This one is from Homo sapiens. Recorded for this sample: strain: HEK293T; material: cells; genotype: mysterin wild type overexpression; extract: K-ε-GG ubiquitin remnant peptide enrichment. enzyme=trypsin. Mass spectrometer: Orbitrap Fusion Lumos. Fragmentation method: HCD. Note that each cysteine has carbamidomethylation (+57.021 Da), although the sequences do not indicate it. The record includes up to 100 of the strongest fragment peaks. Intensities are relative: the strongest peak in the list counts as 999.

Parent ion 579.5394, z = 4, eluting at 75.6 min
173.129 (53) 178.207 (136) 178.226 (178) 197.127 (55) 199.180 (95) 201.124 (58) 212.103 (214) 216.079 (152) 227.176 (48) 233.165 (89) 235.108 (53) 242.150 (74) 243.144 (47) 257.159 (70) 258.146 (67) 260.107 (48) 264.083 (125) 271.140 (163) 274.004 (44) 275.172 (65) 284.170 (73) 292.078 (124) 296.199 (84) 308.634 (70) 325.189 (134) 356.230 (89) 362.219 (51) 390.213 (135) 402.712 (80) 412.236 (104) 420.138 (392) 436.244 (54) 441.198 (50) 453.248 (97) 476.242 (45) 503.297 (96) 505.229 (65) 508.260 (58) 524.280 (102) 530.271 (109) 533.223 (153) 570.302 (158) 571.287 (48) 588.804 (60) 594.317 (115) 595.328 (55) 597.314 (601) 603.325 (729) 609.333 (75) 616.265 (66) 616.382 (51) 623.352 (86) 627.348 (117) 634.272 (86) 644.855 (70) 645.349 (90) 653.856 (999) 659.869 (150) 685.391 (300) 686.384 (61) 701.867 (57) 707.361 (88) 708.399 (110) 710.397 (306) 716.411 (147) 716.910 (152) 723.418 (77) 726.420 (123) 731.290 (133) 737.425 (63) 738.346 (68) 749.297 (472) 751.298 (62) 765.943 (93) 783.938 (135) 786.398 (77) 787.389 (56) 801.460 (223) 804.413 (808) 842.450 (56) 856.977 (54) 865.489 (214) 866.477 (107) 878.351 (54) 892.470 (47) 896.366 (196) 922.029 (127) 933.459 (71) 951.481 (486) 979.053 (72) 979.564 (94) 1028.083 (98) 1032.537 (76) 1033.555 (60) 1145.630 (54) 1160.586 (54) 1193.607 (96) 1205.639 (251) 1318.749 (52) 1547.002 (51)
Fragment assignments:
275.172 y2 +QK
412.236 y3 +H
570.302 y5 +SA
707.361 y6 +H
804.413 y7 +P
402.712 y7²⁺
951.481 y8 +F
476.242 y8²⁺
597.314 y9²⁺ +K(gg)
653.856 y10²⁺ +L
436.244 y10³⁺
710.397 y11²⁺ +I
783.938 y12²⁺ +F
292.078 b2 +CM
420.138 b3 +Q
533.223 b4 +L
634.272 b5 +T
749.297 b6 +D
896.366 b7 +F
257.159 y2-H2O
258.146 y2-NH3
786.398 y7-H2O
787.389 y7-NH3
588.804 y9-NH3²⁺
644.855 y10-H2O²⁺
645.349 y10-NH3²⁺
616.265 b5-H2O
731.290 b6-H2O
878.351 b7-H2O
264.083 a2
505.229 a4
199.180 int IL-CO
227.176 int IL
242.150 int QL
260.107 int MQ
356.230 int LK(gg)
362.219 int K(gg)F-CO
390.213 int K(gg)F
503.297 int LK(gg)F
616.382 int FILK(gg)
Suggested sequence: CMQLTDFILK(gg)FPHSAHQK
Certainty: 0.99
Chemical formula: C103H159N29O28S2; Monoisotopic mass: 2314.1351 Da; Matched intensity: 52%; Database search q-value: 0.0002; Protein match: Large ribosomal subunit protein eL14 (RPL14, P50914); Protein positions: 54-71; Taxon: Homo sapiens